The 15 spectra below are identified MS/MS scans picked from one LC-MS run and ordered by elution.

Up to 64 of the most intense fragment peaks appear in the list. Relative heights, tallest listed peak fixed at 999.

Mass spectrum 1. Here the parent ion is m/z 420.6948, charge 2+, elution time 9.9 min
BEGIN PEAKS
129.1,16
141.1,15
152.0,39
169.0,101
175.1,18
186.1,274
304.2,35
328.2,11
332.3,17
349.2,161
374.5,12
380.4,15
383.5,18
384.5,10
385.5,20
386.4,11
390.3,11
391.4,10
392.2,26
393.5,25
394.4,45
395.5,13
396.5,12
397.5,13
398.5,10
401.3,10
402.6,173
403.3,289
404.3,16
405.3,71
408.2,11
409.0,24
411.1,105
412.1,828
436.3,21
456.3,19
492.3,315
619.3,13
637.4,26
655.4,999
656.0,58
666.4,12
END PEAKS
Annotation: y2 +ER (304.2), y3 +T (405.3), y4 +S (492.3), y5 +Y (655.4), y6++ +Q (392.2), b2 +GQ (186.1), b3 +Y (349.2), b4 +S (436.3), y5-H2O (637.4), b2-NH3 (169.0), p-H2O++ (412.1)
Leading candidate: GQYSTER (99%)
Elemental formula: C34H53N11O14
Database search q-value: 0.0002

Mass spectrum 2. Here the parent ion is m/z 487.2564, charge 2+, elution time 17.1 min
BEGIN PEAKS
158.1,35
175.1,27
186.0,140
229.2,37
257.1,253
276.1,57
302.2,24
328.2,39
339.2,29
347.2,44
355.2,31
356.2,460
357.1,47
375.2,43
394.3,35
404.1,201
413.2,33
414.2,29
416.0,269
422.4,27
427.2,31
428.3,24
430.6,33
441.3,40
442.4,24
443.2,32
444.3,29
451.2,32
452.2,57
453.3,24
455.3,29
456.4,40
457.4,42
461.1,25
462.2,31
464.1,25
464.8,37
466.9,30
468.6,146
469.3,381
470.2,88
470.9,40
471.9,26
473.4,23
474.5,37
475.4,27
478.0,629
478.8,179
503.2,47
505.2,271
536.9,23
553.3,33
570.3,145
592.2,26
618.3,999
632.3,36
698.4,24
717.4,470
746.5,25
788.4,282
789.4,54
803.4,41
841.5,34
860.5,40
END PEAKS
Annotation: y1 +R (175.1), y3 +GD (347.2), y4 +G (404.1), y5 +T (505.2), y6 +I (618.3), y7 +V (717.4), y8 +A (788.4), b2 +NA (186.0), b3 +A (257.1), b4 +V (356.2), b5 +I (469.3), b6 +T (570.3), y9-H2O (841.5), b4-NH3 (339.2), b5-H2O (451.2), b5-NH3 (452.2), b6-NH3 (553.3), a3 (229.2), a4 (328.2), p-H2O++ (478.0), b4 iso1 (357.1), b5-NH3 iso1 (453.3), b5 iso1 (470.2), y8 iso1 (789.4)
Leading candidate: NAAVITGGDR (99%)
Elemental formula: C39H68N14O15
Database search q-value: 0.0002

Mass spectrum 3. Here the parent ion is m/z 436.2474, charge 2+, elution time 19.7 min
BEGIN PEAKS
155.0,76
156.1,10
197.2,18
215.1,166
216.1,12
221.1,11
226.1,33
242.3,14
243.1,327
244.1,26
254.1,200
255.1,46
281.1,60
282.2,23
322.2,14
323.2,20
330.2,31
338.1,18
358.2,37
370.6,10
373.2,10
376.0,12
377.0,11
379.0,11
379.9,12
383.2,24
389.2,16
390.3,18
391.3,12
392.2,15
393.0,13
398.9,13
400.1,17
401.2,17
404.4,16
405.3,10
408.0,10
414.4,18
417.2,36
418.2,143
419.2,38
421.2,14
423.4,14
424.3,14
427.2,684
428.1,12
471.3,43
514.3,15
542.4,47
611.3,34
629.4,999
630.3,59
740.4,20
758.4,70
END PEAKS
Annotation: y3 +NPK (358.2), y4 +L (471.3), y5 +A (542.4), y6 +S (629.4), y7 +E (758.4), b2 +IE (243.1), b3 +S (330.2), y7-H2O (740.4), b4-H2O (383.2), a2 (215.1), p-H2O++ (427.2), y6 iso1 (630.3)
Leading candidate: IESALNPK (99%)
Elemental formula: C38H66N10O13
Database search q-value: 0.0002

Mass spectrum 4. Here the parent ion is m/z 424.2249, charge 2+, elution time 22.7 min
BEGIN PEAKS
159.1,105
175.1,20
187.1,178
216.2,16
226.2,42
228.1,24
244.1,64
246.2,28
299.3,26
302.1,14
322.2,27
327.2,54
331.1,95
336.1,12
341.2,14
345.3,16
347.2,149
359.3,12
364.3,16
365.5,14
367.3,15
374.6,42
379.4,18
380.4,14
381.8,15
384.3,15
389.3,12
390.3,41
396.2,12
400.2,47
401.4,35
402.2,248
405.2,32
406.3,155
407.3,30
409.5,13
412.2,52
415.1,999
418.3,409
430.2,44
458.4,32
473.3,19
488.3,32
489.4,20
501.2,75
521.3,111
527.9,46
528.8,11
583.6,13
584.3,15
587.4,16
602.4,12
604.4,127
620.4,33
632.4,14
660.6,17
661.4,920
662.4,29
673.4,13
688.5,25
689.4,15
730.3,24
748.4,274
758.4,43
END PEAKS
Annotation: y2 +AR (246.2), y3 +T (347.2), y4 +A (418.3), y5 +W (604.4), y6 +G (661.4), y6++ (331.1), y7 +S (748.4), b2 +VS (187.1), b3 +G (244.1), b4 +W (430.2), b5 +A (501.2), y2-H2O (228.1), y4-H2O (400.2), y7-H2O (730.3), b3-H2O (226.2), b4-H2O (412.2), a4 (402.2), p-H2O++ (415.1), y6 iso1 (662.4)
Leading candidate: VSGWATAR (99%)
Elemental formula: C37H58N12O11
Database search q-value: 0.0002

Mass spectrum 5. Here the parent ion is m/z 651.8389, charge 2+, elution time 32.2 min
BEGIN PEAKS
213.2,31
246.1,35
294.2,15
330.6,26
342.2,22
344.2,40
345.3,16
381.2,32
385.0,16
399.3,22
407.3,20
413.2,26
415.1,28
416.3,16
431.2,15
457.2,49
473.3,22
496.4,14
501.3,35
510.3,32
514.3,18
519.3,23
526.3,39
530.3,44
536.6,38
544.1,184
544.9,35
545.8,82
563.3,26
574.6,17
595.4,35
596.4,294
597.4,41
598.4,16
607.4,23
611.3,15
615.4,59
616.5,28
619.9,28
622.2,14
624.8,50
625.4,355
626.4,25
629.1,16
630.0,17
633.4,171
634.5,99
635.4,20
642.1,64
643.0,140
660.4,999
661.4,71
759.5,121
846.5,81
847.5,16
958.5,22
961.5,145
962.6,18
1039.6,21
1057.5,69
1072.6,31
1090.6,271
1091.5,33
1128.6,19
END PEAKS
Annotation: y2 +AR (246.1), y5 +M(ox)AV (563.3), y6 +P (660.4), y7 +V (759.5), y8 +S (846.5), y9 +D (961.5), y10 +E (1090.6), y10++ (545.8), y11++ +V (595.4), b2 +IV (213.2), b3 +E (342.2), b4 +D (457.2), b5 +S (544.1), b9 (958.5), b10 +V (1057.5), b11 +A (1128.6), y4-NH3 (399.3), y10-H2O (1072.6), b5-H2O (526.3), b6-H2O (625.4), b10-H2O (1039.6), a6 (615.4), p-H2O++ (643.0), b6-H2O iso1 (626.4), y6 iso1 (661.4), y8 iso1 (847.5), y9 iso1 (962.6), y10 iso1 (1091.5)
Leading candidate: IVEDSVPM(ox)AVAR (99%)
Elemental formula: C55H95N15O19S
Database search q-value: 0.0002

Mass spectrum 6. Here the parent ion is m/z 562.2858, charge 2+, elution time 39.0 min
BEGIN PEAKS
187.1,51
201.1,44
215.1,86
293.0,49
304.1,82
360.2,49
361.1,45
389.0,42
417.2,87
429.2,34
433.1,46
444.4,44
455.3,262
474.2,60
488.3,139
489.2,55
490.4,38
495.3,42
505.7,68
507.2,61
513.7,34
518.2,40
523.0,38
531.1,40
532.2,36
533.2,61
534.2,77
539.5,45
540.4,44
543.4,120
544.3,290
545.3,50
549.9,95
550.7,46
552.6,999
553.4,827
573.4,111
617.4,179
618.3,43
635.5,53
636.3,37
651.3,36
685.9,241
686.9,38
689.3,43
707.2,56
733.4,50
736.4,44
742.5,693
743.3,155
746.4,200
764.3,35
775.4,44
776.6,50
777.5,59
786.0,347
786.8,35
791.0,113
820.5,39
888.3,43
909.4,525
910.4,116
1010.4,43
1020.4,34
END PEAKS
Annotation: y2 +ER (304.1), y3 +I (417.2), y4 +A (488.3), y5 +E (617.4), y6 +E (746.4), y7 +Y (909.4), y7++ (455.3), y8 +T (1010.4), y8++ (505.7), b2 +LT (215.1), b4 +YE (507.2), b7 +EAI (820.5), b3-H2O (360.2), b6-H2O (689.3), a2 (187.1), y7 iso1 (910.4)
Leading candidate: LTYEEAIER (99%)
Elemental formula: C49H78N12O18
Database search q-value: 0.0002

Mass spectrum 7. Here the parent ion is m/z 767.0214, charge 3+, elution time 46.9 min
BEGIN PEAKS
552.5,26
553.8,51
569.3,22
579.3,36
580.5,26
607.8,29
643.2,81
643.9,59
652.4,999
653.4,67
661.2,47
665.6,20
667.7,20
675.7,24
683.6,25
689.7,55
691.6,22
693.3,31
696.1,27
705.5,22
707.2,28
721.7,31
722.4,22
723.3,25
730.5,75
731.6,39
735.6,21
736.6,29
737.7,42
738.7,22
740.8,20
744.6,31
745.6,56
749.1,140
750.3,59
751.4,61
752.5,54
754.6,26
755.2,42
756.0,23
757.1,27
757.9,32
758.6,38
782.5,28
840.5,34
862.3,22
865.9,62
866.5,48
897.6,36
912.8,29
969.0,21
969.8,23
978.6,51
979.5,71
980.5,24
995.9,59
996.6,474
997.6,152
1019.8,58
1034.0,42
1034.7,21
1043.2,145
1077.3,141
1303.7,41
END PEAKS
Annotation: y10 (979.5), y13++ +PAR (652.4), y22++ (1043.2), b6 (569.3), b9 +TVA (840.5), b10 +G (897.6), b11 +V (996.6), b22++ (1077.3), y13-H2O++ (643.2), y10 iso1 (980.5), b11 iso1 (997.6)
Leading candidate: DVPAGETVAGVPARPMSGDETDGA (90%)
Elemental formula: C94H151N27O38S
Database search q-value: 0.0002

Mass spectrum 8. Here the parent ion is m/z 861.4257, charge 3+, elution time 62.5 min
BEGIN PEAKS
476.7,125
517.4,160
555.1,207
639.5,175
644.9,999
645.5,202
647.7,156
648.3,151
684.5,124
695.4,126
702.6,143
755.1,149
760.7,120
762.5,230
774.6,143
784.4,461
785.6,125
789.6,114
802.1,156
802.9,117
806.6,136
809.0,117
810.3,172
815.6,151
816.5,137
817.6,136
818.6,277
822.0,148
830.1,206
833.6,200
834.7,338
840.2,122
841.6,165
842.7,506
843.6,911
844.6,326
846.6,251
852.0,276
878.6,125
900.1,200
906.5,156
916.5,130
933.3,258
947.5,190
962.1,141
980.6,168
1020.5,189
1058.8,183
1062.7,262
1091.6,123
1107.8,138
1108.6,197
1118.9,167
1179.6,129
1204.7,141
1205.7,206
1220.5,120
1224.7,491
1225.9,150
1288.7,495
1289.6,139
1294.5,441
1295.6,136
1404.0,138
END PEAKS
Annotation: y7 (784.4), y8 +Y (947.5), y9 +D (1062.7), y11 +PE (1288.7), y11++ (644.9), y12++ +D (702.6), y14++ +QA (802.1), y16++ +DL (916.5), b6 (695.4), b9 +GDL (980.6), b10 +Q (1108.6), b11 +A (1179.6), b12 +D (1294.5), b15++ +PED (818.6), b16++ +Y (900.1), y7 iso1 (785.6), y11 iso1 (1289.6), b12 iso1 (1295.6)
Leading candidate: IAQHNMGDLQADPEDYPVQISLK (90%)
Elemental formula: C112H176N30O38S
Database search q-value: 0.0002

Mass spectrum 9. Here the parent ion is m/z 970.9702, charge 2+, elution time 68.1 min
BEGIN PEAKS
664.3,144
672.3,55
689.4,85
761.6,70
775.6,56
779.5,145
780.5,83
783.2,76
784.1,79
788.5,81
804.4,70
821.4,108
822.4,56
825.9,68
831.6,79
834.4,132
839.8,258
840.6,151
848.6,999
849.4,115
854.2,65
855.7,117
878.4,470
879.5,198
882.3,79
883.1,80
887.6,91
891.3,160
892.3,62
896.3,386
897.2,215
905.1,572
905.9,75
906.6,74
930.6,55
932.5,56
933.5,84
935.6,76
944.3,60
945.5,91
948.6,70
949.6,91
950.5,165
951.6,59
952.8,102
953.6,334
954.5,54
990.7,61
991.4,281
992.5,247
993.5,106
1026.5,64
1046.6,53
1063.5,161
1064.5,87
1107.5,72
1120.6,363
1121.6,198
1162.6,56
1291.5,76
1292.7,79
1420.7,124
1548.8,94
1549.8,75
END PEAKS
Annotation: y7 (788.5), y8 +F (935.6), y10 +DG (1107.5), b7 (834.4), b8 +D (949.6)
Leading candidate: VIETYDLDGFGEQLADR (90%)
Elemental formula: C85H129N21O31
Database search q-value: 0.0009

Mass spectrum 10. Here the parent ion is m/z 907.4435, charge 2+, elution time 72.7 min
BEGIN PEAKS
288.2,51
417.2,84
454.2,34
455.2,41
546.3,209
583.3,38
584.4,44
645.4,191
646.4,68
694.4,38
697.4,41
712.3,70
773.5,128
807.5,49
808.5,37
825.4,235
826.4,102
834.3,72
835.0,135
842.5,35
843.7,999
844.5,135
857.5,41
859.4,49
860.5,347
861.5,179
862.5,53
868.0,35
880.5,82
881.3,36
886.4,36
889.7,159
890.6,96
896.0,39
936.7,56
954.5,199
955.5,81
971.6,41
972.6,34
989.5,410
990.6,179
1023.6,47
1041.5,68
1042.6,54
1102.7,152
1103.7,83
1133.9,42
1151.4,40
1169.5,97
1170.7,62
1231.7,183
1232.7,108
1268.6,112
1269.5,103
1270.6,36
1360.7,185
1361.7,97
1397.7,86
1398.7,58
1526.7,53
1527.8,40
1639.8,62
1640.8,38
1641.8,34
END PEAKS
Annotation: y2 +LR (288.2), y3 +E (417.2), y4 +E (546.3), y5 +V (645.4), y6 +Q (773.5), y7 +S (860.5), y8 +E (989.5), y9 +L (1102.7), y10 +E (1231.7), y11 +E (1360.7), y14++ +PDI (843.7), b5 (454.2), b6 +E (583.3), b7 +E (712.3), b8 +L (825.4), b9 +E (954.5), b10 +S (1041.5), b11 +Q (1169.5), b12 +V (1268.6), b13 +E (1397.7), b14 +E (1526.7), b15 +L (1639.8), y7-H2O (842.5), y8-H2O (971.6), b7-H2O (694.4), b8-H2O (807.5), b10-H2O (1023.6), b11-H2O (1151.4), y5 iso1 (646.4), b8 iso1 (826.4), y7 iso1 (861.5), b9 iso1 (955.5), y8 iso1 (990.6), b10 iso1 (1042.6), y9 iso1 (1103.7), y10 iso1 (1232.7), b12 iso1 (1269.5), y11 iso1 (1361.7), b13 iso1 (1398.7), b14 iso1 (1527.8), b15 iso1 (1640.8)
Leading candidate: GAPDIEELESQVEELR (99%)
Elemental formula: C76H124N20O31
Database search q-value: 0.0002

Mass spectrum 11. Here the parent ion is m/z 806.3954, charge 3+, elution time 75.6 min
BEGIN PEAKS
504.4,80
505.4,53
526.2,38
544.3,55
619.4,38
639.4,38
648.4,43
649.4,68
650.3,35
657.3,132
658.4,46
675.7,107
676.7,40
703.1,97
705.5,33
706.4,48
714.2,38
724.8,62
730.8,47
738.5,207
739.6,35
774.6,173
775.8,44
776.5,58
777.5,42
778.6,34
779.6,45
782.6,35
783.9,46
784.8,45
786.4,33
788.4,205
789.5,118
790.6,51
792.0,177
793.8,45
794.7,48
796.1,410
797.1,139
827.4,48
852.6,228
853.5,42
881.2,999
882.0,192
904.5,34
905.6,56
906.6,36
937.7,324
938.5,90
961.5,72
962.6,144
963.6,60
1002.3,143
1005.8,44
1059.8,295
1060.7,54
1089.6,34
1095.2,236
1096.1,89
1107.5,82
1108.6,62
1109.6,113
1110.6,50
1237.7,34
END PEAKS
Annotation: y13++ (703.1), y14++ +A (738.5), y15++ +D (796.1), y16++ +L (852.6), y17++ +G (881.2), y18++ +L (937.7), y19++ +E (1002.3), y20++ +D (1059.8), y21++ +A (1095.2), b5 (544.3), b6 +L (657.3), b7 +G (714.2), b8 +L (827.4), b5-H2O (526.2), b6 iso1 (658.4)
Leading candidate: DLADELGLDAPGVELPDKYDGSK (90%)
Elemental formula: C105H165N25O40
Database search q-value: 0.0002

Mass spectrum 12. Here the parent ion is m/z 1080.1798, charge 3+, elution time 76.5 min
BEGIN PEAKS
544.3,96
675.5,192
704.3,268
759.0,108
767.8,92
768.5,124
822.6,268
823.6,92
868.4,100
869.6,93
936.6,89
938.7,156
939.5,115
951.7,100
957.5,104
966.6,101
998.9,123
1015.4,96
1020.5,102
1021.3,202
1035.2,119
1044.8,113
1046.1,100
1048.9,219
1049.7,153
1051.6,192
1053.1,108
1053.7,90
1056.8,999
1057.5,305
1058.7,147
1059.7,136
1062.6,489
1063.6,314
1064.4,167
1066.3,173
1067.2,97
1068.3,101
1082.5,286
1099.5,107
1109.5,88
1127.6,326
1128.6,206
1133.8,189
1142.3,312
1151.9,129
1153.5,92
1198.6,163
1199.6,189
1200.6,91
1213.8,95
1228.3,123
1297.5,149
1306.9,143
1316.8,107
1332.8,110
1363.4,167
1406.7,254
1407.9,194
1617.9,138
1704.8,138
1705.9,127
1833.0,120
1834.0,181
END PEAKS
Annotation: y5 (675.5), y6 +F (822.6), y7 +E (951.7), y12 (1406.7), y17++ (1021.3), y18++ +A (1056.8), b9 (957.5), b11 +GI (1127.6), b12 +A (1198.6), b16 (1704.8), b17 +Q (1833.0), b20++ +PSA (1044.8), y8-H2O (1062.6), b11-H2O (1109.5), y6 iso1 (823.6), y8-H2O iso1 (1063.6), b11 iso1 (1128.6), y12 iso1 (1407.9), b16 iso1 (1705.9)
Leading candidate: GIEQAESELGIAYDEVQPSAAEEFPQFQR (90%)
Elemental formula: C142H212N36O51
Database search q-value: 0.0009

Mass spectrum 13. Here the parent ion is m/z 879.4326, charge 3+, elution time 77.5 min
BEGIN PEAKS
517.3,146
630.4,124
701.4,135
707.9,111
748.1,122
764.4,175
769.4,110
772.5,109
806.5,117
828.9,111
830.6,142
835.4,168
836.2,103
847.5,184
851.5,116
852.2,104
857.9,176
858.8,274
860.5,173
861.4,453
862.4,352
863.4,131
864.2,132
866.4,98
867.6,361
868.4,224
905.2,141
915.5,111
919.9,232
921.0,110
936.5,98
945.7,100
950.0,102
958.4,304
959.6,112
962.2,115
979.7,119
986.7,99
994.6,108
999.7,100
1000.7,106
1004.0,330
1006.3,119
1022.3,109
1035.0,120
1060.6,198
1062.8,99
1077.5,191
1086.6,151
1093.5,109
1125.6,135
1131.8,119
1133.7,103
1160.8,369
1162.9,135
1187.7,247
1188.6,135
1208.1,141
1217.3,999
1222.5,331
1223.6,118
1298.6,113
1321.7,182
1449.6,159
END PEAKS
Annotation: y5 (517.3), y6 +I (630.4), y7 +A (701.4), y9 +EQ (958.4), y10 +Q (1086.6), y11 +T (1187.7), y13++ +VQ (707.9), y14++ +E (772.5), b6 (764.4), b9 +EEA (1093.5), b10 +E (1222.5), b11 +V (1321.7), b12 +Q (1449.6), b17++ (1004.0), b18++ +I (1060.6), b20++ +EA (1160.8), b21++ +L (1217.3), y12-NH3 (1298.6), b21-H2O++ (1208.1), y9 iso1 (959.6), y11 iso1 (1188.6), b10 iso1 (1223.6)
Leading candidate: FM(ox)LENLEEAEVQTQEQAIEALGK (99%)
Elemental formula: C113H182N28O42S
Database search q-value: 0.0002

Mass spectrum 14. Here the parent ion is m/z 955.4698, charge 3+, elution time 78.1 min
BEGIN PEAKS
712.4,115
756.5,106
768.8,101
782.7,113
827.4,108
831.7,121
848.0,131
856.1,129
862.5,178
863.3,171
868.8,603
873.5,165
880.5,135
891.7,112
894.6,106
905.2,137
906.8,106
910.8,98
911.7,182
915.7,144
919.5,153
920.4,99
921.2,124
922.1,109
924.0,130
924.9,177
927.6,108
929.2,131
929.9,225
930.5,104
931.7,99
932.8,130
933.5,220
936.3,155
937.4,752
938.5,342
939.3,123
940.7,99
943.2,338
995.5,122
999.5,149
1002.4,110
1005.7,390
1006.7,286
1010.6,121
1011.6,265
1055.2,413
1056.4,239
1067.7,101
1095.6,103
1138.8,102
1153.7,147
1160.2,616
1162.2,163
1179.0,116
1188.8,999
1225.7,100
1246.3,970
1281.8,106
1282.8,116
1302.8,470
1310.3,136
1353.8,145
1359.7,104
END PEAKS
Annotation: y9 (999.5), y10 +G (1056.4), y19++ (1011.6), y20++ +S (1055.2), y22++ +PI (1160.2), y23++ +G (1188.8), y24++ +D (1246.3), y25++ +L (1302.8), y25+++ (868.8), b7 (756.5), b17++ (905.2), b18++ +G (933.5), b22++ (1153.7), b25++ +PTD (1310.3)
Leading candidate: FLLDGPISDGDLDLSHLGPDVEPTDAR (90%)
Elemental formula: C125H194N32O45
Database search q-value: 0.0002

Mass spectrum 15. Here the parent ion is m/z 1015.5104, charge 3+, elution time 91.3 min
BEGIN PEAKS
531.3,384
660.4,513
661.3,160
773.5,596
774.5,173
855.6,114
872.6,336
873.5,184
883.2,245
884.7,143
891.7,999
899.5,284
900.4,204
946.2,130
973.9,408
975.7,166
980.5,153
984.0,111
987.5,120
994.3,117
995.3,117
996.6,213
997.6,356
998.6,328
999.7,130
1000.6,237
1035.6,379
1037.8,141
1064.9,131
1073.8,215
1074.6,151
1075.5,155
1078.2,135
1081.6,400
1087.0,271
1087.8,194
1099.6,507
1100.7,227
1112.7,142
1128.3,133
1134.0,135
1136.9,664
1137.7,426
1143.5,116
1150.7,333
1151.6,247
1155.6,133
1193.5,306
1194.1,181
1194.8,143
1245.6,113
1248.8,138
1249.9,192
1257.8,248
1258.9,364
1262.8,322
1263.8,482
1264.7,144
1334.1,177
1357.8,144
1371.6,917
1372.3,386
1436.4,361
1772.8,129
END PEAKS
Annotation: y4 (531.3), y5 +E (660.4), y6 +I (773.5), y7 +V (872.6), y8 +Y (1035.6), y9 +D (1150.7), y10 +L (1263.8), y15++ (973.9), y17++ +SI (1073.8), y20++ +GAL (1194.1), y21++ +E (1258.9), b10 (899.5), b12 +SI (1099.6), b13 +Y (1262.8), b17++ (891.7), b20++ +LDY (1087.0), b21++ +V (1136.9), b22++ +I (1193.5), b23++ +E (1257.8), b25++ +NI (1371.6), y7-NH3 (855.6), b12-H2O (1081.6), b19-H2O++ (996.6), b20-H2O++ (1078.2), b23-H2O++ (1248.8), y5 iso1 (661.3), y6 iso1 (774.5), y7 iso1 (873.5), b10 iso1 (900.4), b12 iso1 (1100.7), y9 iso1 (1151.6), y10 iso1 (1264.7)
Leading candidate: TDVGGVEGALSIYYENLLDYVIENIER (90%)
Elemental formula: C136H210N32O47
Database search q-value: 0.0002

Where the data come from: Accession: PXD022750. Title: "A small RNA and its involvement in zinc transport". The sample under study is from Haloferax volcanii. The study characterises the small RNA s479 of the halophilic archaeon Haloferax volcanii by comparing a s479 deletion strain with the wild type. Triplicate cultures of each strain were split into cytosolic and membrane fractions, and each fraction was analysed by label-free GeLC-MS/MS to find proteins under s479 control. Conditions of this sample: strain: H66; genotype: wild type; material: cells; extract: cytosolic fraction; medium: Hv-Ca medium with uracil; time: exponential phase (OD650 0.6-0.74). Proteolytic enzyme: trypsin. Run on LTQ Orbitrap Velos, fragmented with CID. Expect fragment mass errors of up to 0.5 m/z.